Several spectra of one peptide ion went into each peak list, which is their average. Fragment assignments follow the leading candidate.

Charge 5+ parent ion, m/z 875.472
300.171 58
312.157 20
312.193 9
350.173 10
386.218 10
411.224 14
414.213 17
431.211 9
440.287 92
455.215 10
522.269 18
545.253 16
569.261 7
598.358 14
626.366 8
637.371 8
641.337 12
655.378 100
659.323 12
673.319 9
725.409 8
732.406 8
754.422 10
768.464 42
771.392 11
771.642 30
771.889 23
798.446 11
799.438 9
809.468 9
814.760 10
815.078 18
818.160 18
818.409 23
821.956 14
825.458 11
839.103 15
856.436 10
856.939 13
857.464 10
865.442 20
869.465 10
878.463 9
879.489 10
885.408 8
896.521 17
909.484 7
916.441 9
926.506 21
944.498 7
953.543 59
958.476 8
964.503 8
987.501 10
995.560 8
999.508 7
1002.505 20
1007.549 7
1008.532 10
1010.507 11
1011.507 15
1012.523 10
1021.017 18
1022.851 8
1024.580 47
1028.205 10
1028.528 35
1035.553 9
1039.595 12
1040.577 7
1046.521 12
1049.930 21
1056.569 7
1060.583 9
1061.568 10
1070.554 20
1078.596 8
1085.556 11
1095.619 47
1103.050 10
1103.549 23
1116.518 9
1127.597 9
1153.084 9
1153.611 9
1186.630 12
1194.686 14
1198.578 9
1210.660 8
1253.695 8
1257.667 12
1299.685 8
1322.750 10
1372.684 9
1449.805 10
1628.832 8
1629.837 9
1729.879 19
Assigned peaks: 300.171 = b2; 312.157 = internal-PVD; 312.193 = internal-LTP; 411.224 = internal-PVDV; 431.211 = b3; 440.287 = y4; 545.253 = b4; 598.358 = y6; 637.371 = y7-H2O; 655.378 = y7; 768.464 = y8; 856.436 = b14-H2O++; 856.939 = b14-H2O++ 13C; 865.442 = b14++; 879.489 = y9-NH3; 896.521 = y9; 953.543 = y10; 1007.549 = y11-NH3; 1021.017 = b17++; 1024.580 = y11; 1070.554 = b18++; 1078.596 = y12-NH3; 1095.619 = y12; 1194.686 = y13; 1322.750 = y14; 1628.832 = b13; 1629.837 = b13 13C; 1729.879 = b14
Assignment: IWMNPNELNKFQLTPVDVITAIKAQN(+0.98)AQVAAGQLGGTPPVK
Match confidence: 0.90
PTMs: deamidation on N26
Molecular formula: C197H318N52O58S
Share of listed intensity explained: 46%
Source protein: Multidrug efflux pump subunit AcrB (acrB, P31224)

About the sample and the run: In terms of species, the sample is from Escherichia coli. MS2 fragmentation method: HCD.